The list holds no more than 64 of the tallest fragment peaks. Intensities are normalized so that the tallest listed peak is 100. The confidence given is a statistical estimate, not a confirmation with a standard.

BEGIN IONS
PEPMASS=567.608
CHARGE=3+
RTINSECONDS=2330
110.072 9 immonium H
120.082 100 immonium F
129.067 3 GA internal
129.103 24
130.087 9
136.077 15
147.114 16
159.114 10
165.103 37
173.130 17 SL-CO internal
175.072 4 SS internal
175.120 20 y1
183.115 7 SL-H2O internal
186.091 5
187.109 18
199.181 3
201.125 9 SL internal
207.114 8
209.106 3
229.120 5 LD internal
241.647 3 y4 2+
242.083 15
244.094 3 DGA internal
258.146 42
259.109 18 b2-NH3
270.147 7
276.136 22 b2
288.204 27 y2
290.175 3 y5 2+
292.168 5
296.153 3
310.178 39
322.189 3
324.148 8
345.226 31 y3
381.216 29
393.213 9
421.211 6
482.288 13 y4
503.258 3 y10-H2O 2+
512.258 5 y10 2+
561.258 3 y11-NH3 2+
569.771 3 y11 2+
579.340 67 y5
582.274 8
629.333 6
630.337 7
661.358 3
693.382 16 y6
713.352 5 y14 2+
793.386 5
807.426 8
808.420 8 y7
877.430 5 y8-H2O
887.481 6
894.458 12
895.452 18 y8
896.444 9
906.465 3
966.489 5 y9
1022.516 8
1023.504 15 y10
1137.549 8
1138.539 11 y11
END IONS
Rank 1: FQSSLDGASN[Deamidated]NPHGLR (98%)
Monoisotopic mass: 1699.7914 Da; From protein: Melanoma-associated antigen B10 (MAGEB10, Q96LZ2); Residues the ladder does not order: F1-Q2, S3-L5

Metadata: Taxon: Homo sapiens. These are HCD spectra.